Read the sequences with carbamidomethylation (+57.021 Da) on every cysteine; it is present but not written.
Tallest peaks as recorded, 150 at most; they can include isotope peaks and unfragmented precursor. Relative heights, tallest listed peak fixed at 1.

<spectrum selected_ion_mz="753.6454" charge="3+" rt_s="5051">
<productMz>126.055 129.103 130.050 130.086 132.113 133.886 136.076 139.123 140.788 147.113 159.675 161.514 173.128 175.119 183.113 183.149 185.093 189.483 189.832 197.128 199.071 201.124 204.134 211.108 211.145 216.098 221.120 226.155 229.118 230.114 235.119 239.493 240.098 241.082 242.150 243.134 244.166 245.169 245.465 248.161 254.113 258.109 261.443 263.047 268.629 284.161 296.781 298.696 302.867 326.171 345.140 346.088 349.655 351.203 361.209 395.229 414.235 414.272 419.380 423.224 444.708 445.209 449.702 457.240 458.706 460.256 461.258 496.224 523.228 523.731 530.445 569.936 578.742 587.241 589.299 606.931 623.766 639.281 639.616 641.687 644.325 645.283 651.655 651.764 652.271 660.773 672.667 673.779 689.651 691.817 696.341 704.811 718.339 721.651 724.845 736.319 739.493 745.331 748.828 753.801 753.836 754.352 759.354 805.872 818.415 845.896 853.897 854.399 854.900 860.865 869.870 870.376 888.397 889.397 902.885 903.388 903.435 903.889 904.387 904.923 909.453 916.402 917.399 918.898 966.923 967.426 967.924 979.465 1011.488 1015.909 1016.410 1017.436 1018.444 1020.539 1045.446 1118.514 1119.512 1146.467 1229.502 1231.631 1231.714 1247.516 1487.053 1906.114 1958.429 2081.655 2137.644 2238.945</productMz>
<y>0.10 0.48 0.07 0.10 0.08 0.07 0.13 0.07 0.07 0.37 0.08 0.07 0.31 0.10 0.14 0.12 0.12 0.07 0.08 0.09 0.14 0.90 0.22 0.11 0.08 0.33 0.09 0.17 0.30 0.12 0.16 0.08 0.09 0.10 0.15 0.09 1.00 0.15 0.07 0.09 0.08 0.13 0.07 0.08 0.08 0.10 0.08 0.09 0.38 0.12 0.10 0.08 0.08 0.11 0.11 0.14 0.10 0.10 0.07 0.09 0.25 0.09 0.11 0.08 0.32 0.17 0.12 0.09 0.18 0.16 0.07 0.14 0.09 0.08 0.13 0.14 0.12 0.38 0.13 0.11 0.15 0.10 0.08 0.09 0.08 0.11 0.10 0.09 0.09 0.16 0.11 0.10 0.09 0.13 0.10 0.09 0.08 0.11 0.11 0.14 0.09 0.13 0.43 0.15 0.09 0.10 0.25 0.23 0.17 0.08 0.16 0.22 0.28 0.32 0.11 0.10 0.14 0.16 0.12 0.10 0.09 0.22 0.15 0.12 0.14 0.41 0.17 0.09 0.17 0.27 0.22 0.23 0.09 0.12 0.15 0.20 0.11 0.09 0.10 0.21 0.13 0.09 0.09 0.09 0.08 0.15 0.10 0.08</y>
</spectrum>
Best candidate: EVPPPPAEES[+79.9663]EEEDDDGLPK
Match confidence: 0.99
Mods: phosphorylation on S10 | Molecular formula: C92H140N21O43P | Error: -0.3 ppm | Explained intensity: 30% | Backbone bonds with an ion: 10 of 19 | Organism: Homo sapiens | Precursor neutral mass: 2257.914 Da
Peak annotations:
ion	m/z
y1	147.113
y2	244.166
y4	414.272
y6	644.325
y7	759.354
y8	888.397
y9	1017.436
y18^2	1015.909
b2	229.118
b3	326.171
b4	423.224
y1-H2O	129.103
y1-NH3	130.086
y2-H2O	226.155
y8-H2O	870.376
y16-H3PO4^2	869.870
y18-H3PO4^2	966.923
b2-H2O	211.108
a2	201.124
a4	395.229
internal DDD	346.088
internal PPPPA	460.256
internal PPPPAE	589.299
y2 iso1	245.169
y18^2 iso1	1016.410
y9 iso1	1018.444

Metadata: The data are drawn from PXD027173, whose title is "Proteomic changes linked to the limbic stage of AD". The specimen is from Homo sapiens. The protease here was trypsin. Acquisition: HCD on Q Exactive HF.